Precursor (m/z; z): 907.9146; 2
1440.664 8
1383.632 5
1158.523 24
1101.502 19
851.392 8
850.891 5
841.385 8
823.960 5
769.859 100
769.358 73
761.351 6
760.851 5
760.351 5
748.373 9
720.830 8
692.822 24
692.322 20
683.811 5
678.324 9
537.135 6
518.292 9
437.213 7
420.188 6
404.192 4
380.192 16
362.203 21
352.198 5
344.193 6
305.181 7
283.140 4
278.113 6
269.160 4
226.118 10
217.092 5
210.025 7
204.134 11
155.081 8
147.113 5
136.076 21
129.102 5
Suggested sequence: GGYPGPQGPYYC(cam)GVGTGK
Assignment confidence: very strong
Other possibilities: n/a
Modified residues: carbamidomethylation on C12 | Precursor mass error: +2.9 ppm | Explained intensity: 90% | Bond coverage: 13 of 17 | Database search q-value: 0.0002 | Organism: Phaffia rhodozyma | Precursor neutral mass: 1813.815 Da | Stretches of unproven order: P6-Q7, P9-Y10, G13-V14
What each peak is: y1 +K at 147.113 | y2 +G at 204.134 | y3 +T at 305.181 | y4 +G at 362.203 | y6 +GV at 518.292 | y7 +C(cam) at 678.324 | y8 +Y at 841.385 | y10 +PY at 1101.502 | y11 +G at 1158.523 | y13 +PQ at 1383.632 | y13²⁺ at 692.322 | y14 +G at 1440.664 | y14²⁺ at 720.830 | y15²⁺ +P at 769.358 | y16²⁺ +Y at 850.891 | b3 +GGY at 278.113 | y1-H2O at 129.102 | y4-H2O at 344.193 | y13-NH3²⁺ at 683.811 | y15-H2O²⁺ at 760.351 | y15-NH3²⁺ at 760.851 | internal-PG at 155.081 | internal-PQ at 226.118 | internal-GPQ at 283.140 | internal-PGPQ at 380.192 | internal-PGPQG at 437.213 | Imm-Y at 136.076 | y13²⁺ iso1 at 692.822 | y15-NH3²⁺ iso1 at 761.351 | y15²⁺ iso1 at 769.859 | y16²⁺ iso1 at 851.392

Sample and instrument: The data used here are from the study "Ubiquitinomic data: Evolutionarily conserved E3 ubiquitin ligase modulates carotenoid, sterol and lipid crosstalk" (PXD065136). Organism of origin: Phaffia rhodozyma. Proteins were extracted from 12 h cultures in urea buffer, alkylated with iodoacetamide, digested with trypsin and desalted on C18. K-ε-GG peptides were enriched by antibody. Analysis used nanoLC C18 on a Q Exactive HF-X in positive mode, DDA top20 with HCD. Protease used: trypsin. Fragmentation was carried out by HCD, with Q Exactive HF-X as the instrument.